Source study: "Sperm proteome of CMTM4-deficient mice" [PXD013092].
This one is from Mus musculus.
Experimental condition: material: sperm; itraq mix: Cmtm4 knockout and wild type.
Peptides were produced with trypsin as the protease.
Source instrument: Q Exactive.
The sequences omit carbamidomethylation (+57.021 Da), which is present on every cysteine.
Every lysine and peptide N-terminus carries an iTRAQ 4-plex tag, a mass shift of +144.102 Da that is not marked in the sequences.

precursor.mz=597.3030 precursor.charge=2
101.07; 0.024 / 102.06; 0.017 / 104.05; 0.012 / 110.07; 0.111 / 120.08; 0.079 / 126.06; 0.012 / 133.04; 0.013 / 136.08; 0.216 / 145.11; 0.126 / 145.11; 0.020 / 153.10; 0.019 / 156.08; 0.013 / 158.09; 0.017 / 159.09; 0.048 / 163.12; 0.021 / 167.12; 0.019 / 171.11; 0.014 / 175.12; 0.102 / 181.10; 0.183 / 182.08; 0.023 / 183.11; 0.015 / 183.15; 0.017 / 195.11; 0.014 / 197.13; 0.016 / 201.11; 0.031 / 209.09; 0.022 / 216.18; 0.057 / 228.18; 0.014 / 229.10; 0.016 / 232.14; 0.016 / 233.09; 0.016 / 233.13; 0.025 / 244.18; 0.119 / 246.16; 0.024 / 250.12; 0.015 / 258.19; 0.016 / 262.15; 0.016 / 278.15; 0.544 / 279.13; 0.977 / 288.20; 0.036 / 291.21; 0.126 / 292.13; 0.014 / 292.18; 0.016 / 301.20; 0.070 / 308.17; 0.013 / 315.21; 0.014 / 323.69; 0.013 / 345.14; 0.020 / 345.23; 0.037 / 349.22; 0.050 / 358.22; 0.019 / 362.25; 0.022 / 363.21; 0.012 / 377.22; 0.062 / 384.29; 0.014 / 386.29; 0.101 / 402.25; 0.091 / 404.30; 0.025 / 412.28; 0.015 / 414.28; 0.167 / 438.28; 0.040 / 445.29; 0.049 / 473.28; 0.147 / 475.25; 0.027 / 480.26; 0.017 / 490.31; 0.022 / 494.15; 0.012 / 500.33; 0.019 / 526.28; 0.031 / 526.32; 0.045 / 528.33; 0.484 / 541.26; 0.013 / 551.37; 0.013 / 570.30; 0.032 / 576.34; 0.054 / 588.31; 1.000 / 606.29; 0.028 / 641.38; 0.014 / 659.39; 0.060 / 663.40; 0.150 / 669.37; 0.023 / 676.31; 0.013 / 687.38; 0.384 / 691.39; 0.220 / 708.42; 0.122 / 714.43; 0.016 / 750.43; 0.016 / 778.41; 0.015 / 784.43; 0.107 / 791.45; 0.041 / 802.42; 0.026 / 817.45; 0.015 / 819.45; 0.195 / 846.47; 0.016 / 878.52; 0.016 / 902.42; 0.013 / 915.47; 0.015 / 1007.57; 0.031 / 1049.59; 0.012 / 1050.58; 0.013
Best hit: VTGADVPMPY (very strong, 99%)
PTMs: only the fixed ones
Precursor error: -0.5 ppm
Explained intensity: 47%
Cleavages seen: 9 of 9
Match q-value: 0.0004
Protein's organism: Mus musculus
Ions assigned: 104.05 M immonium | 136.08 Y immonium | 145.11 whole tag | 182.08 y1 | 197.13 internal VP | 201.11 internal PM-CO | 216.18 a1 | 229.10 internal PM | 244.18 b1 | 279.13 y2 | 345.14 internal TGAD | 345.23 b2 | 402.25 b3 | 445.29 a4 | 473.28 b4 | 570.30 b5-H2O | 588.31 b5 | 659.39 a6 | 669.37 b6-H2O | 687.38 b6 | 784.43 b7 | 915.47 b8